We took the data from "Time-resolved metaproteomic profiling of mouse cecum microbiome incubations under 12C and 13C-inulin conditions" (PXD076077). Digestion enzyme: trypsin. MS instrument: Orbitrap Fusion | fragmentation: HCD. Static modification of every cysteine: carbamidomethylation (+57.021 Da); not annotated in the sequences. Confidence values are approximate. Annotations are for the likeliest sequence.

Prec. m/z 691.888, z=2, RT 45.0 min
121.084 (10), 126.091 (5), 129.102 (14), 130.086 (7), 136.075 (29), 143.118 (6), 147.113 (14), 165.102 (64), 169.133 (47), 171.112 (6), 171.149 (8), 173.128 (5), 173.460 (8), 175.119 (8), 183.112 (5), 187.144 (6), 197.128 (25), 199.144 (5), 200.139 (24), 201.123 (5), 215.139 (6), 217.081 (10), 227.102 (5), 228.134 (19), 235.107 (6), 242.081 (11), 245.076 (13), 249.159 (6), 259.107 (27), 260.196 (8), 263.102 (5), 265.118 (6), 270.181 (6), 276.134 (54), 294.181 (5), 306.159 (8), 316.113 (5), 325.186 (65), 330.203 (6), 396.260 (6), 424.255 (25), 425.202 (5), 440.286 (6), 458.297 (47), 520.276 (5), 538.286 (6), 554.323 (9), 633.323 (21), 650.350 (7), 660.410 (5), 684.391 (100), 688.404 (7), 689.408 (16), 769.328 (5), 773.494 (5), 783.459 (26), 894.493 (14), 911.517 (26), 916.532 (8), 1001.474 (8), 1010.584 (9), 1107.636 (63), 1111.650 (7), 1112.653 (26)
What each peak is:
| m/z | ion |
|---|---|
| 147.113 | y1 |
| 260.196 | y2 |
| 458.297 | y4 |
| 684.391 | y6 |
| 783.459 | y7 |
| 911.517 | y8 |
| 1010.584 | y9 |
| 1107.636 | y10 |
| 554.323 | y10 2+ |
| 276.134 | b2 |
| 129.102 | y1-H2O |
| 130.086 | y1-NH3 |
| 440.286 | y4-H2O |
| 894.493 | y8-NH3 |
| 259.107 | b2-NH3 |
| 325.186 | int(QPV) |
| 424.255 | int(PVQV) |
| 425.202 | int(PEPT) |
| 538.286 | int(PEPTI) |
| 650.350 | int(PVQVPE) |
Best hit: FQPVQVPEPTIK
Probability correct: 99%
Mods: none; Matched intensity: 51%; Bond coverage: 8 of 11; Observed mass: 1381.761 Da